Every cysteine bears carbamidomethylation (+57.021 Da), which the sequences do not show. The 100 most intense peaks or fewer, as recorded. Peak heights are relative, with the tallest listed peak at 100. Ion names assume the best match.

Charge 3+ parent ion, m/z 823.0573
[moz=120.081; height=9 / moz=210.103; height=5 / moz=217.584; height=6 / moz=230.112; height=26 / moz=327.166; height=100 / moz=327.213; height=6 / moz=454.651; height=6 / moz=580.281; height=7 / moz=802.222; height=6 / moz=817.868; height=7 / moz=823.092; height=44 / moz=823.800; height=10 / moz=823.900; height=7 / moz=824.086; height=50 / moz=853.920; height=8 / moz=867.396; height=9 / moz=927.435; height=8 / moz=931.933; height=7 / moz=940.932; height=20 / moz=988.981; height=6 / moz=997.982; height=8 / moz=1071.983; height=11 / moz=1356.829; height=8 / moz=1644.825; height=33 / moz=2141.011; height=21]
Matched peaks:
- y3+, 327.166
- y2+, 230.112
- b19+, 2141.011
- b17++, 940.932
- imm F, 120.081
- b16++, 867.396
- b15++, 817.868
- b17-H2O++, 931.933
Proposed sequence: ECHKCPAPNLEGGPSVFIFPPN (tentative, 60%)

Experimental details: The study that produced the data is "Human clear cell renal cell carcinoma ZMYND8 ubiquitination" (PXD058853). The sample comes from Homo sapiens. Conditions of this sample: strain: HEK293T; material: cell lysate immunoprecipitate; genotype: overexpression of tagged ZMYND8, ubiquitin and SPOP. Digestion was done with trypsin. The instrument in this experiment was LTQ Orbitrap Elite. Where isotope peaks gave a fragment's charge, it was converted to its singly charged m/z.